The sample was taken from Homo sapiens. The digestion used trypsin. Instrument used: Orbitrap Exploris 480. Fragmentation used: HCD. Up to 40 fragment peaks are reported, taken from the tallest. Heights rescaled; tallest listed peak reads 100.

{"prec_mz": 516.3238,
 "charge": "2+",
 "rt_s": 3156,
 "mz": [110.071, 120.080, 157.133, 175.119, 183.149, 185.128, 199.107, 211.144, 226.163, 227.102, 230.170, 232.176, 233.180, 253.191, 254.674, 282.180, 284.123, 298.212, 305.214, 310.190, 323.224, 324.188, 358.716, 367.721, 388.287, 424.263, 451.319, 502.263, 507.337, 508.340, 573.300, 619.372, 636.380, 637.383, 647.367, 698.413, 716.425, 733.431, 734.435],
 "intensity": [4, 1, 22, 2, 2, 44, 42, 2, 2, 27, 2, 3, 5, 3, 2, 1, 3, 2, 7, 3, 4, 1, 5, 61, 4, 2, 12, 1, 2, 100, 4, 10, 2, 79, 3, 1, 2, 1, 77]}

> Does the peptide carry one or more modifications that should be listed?
Reportable modification: yes; a TMTpro tag on K7.

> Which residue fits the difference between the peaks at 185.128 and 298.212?
That is a gap of 113.084, so it matches leucine or isoleucine (L/I) (residue mass 113.084).

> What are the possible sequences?
LAIPEGK(tmtpro) (confidence 98%)

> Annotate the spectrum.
{"y1": 451.319, "y2": 508.340, "y3": 637.383, "y4": 734.435, "y4 2+": 367.721, "y5 2+": 424.263, "b2": 185.128, "b3": 298.212, "y3-H2O": 619.372, "y4-H2O": 716.425, "y4-H2O 2+": 358.716, "a2": 157.133, "int. IP-CO": 183.149, "int. PE-CO": 199.107, "int. IP": 211.144, "int. PE": 227.102, "int. AIP": 282.180, "int. PEG": 284.123, "whole tag": 305.214}

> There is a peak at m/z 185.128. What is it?
The signal at m/z 185.128 is annotated b2: the first 2 residues (LA), charge 1+.

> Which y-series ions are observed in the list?
y1, y2, y3, y4 and y5.